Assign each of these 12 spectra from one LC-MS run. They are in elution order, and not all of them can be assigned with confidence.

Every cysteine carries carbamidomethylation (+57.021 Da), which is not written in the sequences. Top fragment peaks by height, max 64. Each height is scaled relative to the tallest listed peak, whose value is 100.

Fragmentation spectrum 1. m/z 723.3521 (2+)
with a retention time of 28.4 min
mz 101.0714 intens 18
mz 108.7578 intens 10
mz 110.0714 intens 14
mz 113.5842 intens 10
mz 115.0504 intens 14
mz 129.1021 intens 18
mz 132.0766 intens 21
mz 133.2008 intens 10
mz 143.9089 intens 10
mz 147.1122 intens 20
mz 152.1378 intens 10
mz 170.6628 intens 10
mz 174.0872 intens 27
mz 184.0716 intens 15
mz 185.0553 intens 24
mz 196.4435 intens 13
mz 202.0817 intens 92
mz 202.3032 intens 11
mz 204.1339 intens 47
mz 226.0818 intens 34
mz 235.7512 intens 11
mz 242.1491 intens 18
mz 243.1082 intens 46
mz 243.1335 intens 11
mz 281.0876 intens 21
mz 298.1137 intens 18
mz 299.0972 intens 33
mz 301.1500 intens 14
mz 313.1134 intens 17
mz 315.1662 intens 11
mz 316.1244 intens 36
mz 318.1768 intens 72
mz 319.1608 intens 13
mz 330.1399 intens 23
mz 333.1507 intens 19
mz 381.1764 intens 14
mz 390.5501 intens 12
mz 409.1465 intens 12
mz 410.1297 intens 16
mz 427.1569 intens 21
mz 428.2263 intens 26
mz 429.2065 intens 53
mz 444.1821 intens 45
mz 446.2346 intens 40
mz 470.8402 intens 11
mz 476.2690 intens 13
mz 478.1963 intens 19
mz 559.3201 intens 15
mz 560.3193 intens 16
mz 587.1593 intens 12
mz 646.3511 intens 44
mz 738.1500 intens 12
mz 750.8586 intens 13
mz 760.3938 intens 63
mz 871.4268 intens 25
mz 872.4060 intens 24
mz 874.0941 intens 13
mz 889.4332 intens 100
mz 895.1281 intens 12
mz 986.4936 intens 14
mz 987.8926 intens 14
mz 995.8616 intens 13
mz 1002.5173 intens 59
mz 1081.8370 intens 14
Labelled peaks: y1 at 147.1122; y2 at 204.1339; y3 at 318.1768; y4 at 446.2346; y5 at 559.3201; y6 at 646.3511; y7 at 760.3938; y8 at 889.4332; y9 at 1002.5173; b2 at 202.0817; b3 at 316.1244; b4 at 444.1821; y1-H2O at 129.1021; y3-NH3 at 301.1500; y4-H2O at 428.2263; y4-NH3 at 429.2065; y6-NH3++ at 315.1662; y8-H2O at 871.4268; y8-NH3 at 872.4060; b2-H2O at 184.0716; b2-NH3 at 185.0553; b3-H2O at 298.1137; b3-NH3 at 299.0972; b4-NH3 at 427.1569; a2 at 174.0872; int QL at 242.1491; int NQ at 243.1082; int LE at 243.1335; int SNQ at 330.1399; imm. Q at 101.0714
Ranked matches:
1. NSNQLENSIQNGK (0.99)
Order taken from the database: N1-S2

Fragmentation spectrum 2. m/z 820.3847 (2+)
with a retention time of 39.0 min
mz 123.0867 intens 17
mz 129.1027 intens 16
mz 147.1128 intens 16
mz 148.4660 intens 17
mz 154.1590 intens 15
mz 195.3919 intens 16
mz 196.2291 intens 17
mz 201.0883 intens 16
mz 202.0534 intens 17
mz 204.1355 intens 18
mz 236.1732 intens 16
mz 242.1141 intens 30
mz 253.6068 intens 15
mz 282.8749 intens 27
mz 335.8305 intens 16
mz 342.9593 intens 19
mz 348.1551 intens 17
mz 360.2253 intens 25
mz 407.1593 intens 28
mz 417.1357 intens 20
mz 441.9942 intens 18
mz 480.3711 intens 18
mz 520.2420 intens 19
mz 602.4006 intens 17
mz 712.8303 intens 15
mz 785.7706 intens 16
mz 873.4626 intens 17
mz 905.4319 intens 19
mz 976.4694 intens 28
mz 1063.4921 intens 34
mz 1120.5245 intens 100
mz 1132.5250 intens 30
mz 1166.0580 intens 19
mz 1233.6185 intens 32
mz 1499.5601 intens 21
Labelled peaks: y8 at 905.4319; y9 at 976.4694; y10 at 1063.4921; y11 at 1120.5245; y12 at 1233.6185; b4 at 407.1593; b5 at 520.2420; b3-H2O at 242.1141
Ranked matches:
1. STAM(ox)LGSAEDNTALSR (0.90)
Order taken from the database: S1-M4, E9-R16

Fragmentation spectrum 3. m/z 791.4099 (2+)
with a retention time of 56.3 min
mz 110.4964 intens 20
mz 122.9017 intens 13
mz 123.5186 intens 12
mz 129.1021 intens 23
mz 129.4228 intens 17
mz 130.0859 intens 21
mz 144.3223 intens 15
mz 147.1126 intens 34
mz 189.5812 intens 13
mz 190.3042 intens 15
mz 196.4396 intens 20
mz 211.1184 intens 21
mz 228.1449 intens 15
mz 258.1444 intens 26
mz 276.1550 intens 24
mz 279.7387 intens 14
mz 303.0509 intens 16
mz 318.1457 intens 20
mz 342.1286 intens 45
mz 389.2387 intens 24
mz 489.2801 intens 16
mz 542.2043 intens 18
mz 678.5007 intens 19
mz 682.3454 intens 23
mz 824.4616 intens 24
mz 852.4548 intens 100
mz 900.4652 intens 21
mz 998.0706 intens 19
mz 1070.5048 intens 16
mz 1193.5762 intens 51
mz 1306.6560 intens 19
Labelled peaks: y1 at 147.1126; y2 at 276.1550; y3 at 389.2387; y8 at 900.4652; b2 at 228.1449; b6 at 682.3454; b8 at 852.4548; b11 at 1193.5762; b12 at 1306.6560; y1-H2O at 129.1021; y1-NH3 at 130.0859; y2-H2O at 258.1444; b2-NH3 at 211.1184; a8 at 824.4616; int PED at 342.1286
Ranked matches:
1. ARPLEDGLPEDIEK (0.90)
Order taken from the database: A1-R2, P3-D6, G7-L8, P9-D11

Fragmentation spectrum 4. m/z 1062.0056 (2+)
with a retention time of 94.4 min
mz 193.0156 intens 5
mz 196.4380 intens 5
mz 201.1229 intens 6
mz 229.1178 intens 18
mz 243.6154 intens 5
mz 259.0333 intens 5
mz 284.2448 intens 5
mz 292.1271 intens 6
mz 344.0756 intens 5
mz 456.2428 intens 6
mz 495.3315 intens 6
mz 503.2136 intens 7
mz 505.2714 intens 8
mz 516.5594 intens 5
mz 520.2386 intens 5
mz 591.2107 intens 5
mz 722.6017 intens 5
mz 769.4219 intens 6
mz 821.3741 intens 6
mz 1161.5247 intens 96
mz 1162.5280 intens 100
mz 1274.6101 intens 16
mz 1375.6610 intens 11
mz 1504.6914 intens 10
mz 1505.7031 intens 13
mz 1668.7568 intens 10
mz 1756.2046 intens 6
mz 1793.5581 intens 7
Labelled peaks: y5 at 505.2714; y8 at 821.3741; y11 at 1161.5247; y12 at 1274.6101; y13 at 1375.6610; y14 at 1504.6914; b2 at 229.1178; b4 at 456.2428; a2 at 201.1229; int QY at 292.1271; int EVQY at 520.2386; y11 13C at 1162.5280; y14 13C at 1505.7031
Ranked matches:
1. VEVQYETLPGWNSDTSAAR (0.90)
Order taken from the database: V1-E2, V3-Q4, P9-W11, N12-D14, T15-R19

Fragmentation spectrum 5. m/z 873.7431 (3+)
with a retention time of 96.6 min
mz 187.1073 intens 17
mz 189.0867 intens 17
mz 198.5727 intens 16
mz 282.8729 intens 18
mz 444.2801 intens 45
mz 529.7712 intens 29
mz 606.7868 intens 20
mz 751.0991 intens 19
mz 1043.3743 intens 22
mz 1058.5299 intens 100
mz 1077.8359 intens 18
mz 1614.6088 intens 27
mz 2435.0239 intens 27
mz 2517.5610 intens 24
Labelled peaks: y4 at 444.2801; y10 at 1058.5299; y10++ at 529.7712; b2 at 189.0867
Ranked matches:
1. TSAAEEDLSEQSAELPDVESSPLSK (0.60)

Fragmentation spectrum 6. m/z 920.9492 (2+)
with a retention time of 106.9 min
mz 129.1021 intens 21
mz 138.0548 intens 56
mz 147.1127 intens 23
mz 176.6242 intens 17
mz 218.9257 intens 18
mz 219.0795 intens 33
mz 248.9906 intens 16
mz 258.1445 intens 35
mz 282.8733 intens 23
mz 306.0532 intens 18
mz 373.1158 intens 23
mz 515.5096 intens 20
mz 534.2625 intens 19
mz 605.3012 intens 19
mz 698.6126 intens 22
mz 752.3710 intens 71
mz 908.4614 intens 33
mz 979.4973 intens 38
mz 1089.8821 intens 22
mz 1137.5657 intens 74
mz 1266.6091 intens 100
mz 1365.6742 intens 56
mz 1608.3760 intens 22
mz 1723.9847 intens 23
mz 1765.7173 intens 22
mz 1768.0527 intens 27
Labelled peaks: y1 at 147.1127; y4 at 534.2625; y5 at 605.3012; y6 at 752.3710; y8 at 908.4614; y9 at 979.4973; y11 at 1137.5657; y12 at 1266.6091; y13 at 1365.6742; b2 at 219.0795; y1-H2O at 129.1021; int SGL at 258.1445
Ranked matches:
1. AM(ox)SGLVEGTAGVFANSWK (0.99)
Order taken from the database: A1-M2, S3-L5, G8-T9, G11-V12, N15-W17

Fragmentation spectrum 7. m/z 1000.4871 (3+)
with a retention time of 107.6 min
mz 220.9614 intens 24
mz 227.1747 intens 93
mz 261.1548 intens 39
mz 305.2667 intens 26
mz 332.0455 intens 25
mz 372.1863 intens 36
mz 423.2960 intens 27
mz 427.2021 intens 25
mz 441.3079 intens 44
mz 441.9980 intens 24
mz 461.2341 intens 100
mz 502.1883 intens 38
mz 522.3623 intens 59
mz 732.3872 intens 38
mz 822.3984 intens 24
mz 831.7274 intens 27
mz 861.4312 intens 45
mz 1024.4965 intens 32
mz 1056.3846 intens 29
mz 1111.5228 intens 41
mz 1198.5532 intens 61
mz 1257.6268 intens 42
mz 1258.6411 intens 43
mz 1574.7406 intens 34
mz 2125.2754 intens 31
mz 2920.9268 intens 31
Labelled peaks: y2 at 261.1548; y4 at 461.2341; y7 at 732.3872; y8 at 861.4312; y9 at 1024.4965; y10 at 1111.5228; y11 at 1198.5532; y14 at 1574.7406; b2 at 227.1747; b4 at 441.3079; b12 at 1257.6268; y3-H2O at 372.1863; b4-H2O at 423.2960; b5-H2O at 522.3623; b12 13C at 1258.6411
Ranked matches:
1. IILTVTDSNDNAPAFTQSSYEATVAENK (0.90)
Order taken from the database: L3-T4, V5-A12, P13-A14, F15-Q17, A22-V24, A25-E26, N27-K28

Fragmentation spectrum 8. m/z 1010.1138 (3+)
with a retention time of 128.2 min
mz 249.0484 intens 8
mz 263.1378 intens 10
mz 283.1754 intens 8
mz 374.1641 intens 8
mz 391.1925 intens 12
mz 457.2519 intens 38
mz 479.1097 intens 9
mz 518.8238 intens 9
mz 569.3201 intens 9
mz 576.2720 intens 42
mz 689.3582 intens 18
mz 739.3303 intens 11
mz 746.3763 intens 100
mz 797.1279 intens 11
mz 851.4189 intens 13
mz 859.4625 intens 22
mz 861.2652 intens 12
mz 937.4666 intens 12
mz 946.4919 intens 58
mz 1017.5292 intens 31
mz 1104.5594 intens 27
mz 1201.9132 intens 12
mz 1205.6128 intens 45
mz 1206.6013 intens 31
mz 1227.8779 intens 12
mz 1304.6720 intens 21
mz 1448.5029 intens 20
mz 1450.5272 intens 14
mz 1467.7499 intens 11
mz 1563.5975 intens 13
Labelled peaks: y3 at 391.1925; y5 at 576.2720; y6 at 689.3582; y7 at 746.3763; y8 at 859.4625; y9 at 946.4919; y10 at 1017.5292; y11 at 1104.5594; y12 at 1205.6128; y13 at 1304.6720; y14 at 1467.7499; b13 at 1448.5029; y3-NH3 at 374.1641; int YV at 263.1378
Ranked matches:
1. TTSCCFGGPDYSDLYVTSASLGLGQSER (0.90)
Order taken from the database: T1-D13, G24-Q25, S26-R28

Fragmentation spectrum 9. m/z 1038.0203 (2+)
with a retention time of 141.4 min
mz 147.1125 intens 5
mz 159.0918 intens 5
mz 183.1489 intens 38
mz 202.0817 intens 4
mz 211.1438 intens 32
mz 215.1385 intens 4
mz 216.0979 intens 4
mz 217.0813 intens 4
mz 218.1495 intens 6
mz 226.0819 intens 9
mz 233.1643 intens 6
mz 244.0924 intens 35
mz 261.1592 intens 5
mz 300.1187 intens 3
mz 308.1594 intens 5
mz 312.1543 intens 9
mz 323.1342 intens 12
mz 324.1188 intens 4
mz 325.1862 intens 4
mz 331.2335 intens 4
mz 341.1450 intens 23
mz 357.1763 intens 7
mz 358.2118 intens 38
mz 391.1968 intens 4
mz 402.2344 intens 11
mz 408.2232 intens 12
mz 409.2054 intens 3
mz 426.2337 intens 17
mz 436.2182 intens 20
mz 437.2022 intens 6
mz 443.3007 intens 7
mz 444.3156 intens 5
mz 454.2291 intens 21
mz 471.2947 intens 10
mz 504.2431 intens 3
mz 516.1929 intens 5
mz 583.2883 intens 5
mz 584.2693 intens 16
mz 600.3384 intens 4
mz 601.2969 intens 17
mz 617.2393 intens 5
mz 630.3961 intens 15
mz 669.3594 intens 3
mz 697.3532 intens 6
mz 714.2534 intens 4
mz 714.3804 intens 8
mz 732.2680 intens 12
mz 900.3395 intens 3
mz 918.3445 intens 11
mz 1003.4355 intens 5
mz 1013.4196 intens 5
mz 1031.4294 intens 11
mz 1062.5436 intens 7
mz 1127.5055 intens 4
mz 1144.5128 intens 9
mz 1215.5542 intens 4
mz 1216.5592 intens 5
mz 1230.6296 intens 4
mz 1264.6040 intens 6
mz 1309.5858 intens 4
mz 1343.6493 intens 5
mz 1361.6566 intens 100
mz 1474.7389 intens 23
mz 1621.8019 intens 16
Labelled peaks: y1 at 147.1125; y2 at 218.1495; y3 at 331.2335; y4 at 444.3156; y5 at 630.3961; y9 at 1062.5436; y11 at 1264.6040; y12 at 1361.6566; y13 at 1474.7389; y14 at 1621.8019; b2 at 244.0924; b3 at 341.1450; b4 at 454.2291; b5 at 601.2969; b6 at 714.3804; y12-H2O at 1343.6493; b2-H2O at 226.0819; b3-H2O at 323.1342; b3-NH3 at 324.1188; b4-H2O at 436.2182; b4-NH3 at 437.2022; b5-H2O at 583.2883; b5-NH3 at 584.2693; b6-NH3 at 697.3532; a2 at 216.0979; a4 at 426.2337; int PI-CO at 183.1489; int PI at 211.1438; int SE at 217.0813; int IF-CO at 233.1643; int IF at 261.1592; int PSD at 300.1187; int NPI at 325.1862; int PIF at 358.2118; int PIFL at 471.2947; int PSDSE at 516.1929; int PSDSET at 617.2393; imm. W at 159.0918
Ranked matches:
1. ENPIFLPSDSETDWLLAK (0.99)
Order taken from the database: E1-N2, S8-D9, S10-D13

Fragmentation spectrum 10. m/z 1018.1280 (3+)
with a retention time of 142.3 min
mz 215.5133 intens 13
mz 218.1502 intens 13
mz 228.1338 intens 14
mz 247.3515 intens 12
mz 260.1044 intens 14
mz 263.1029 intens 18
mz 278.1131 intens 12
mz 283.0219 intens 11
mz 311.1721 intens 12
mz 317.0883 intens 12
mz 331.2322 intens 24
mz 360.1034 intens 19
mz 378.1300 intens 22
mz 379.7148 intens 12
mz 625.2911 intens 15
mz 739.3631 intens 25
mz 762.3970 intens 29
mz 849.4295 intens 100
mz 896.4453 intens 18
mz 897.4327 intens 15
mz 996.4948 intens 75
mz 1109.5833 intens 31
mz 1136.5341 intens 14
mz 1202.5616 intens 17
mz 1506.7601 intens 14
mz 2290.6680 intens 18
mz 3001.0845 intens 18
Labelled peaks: y2 at 218.1502; y3 at 331.2322; y7 at 762.3970; y8 at 849.4295; y9 at 996.4948; y10 at 1109.5833; b6-H2O at 625.2911; b7-NH3 at 739.3631; b9-H2O at 896.4453; b9-NH3 at 897.4327; int NI at 228.1338; int DF at 263.1029; int NY at 278.1131; int DDE at 360.1034; int DFD at 378.1300
Ranked matches:
1. QETLGNISAMNYDFDDELFSNTSELAK (0.60)

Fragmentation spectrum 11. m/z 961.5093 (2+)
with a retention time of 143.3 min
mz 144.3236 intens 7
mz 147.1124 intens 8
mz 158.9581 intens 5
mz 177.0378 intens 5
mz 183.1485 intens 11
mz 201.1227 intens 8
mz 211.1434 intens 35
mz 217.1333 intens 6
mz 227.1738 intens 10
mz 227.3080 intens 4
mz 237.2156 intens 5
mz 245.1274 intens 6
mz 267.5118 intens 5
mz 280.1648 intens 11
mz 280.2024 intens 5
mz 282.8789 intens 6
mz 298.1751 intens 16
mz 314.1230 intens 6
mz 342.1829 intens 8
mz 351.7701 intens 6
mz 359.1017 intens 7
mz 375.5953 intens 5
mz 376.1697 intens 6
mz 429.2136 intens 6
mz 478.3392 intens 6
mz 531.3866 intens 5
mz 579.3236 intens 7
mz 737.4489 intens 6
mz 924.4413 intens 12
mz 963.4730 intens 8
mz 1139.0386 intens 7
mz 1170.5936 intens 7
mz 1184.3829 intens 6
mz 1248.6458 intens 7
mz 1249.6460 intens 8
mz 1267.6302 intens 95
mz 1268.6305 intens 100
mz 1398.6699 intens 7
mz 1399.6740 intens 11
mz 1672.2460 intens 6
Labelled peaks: y4 at 579.3236; y7 at 924.4413; y10 at 1267.6302; y11 at 1398.6699; b2 at 227.1738; int LSP-H2O at 280.1648; int LSP at 298.1751; int PLM at 342.1829; int MPF at 376.1697; int SPLM at 429.2136; y10 13C at 1268.6305; y11 13C at 1399.6740
Ranked matches:
1. LLSPLMPFVSEELYQR (0.90)
Order taken from the database: S3-L5, P7-V9, S10-E12, L13-R16

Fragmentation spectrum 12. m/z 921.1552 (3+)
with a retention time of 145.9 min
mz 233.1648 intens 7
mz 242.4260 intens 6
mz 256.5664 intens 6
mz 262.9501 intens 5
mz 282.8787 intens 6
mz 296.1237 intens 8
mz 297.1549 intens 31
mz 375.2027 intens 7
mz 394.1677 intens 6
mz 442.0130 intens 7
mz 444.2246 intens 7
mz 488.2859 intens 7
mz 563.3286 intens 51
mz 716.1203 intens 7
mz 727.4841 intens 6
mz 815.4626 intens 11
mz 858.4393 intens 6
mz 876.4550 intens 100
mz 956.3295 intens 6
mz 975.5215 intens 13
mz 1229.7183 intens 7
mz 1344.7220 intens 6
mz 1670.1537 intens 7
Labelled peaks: y5 at 563.3286; y8 at 876.4550; y9 at 975.5215; b4 at 375.2027; b5 at 488.2859; b8 at 815.4626; y8-H2O at 858.4393; a2 at 233.1648; int PAQ at 297.1549; int PAQF at 444.2246
Ranked matches:
1. FIGGIIDVVSNIDPAQFVPSEPPPPR (0.60)

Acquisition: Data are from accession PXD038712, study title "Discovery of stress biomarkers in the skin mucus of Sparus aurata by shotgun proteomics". Organism(s): Sparus aurata. Sample details: material: skin mucus; treatment: hypoxia. Cleavage enzyme: trypsin. The instrument used was Q Exactive.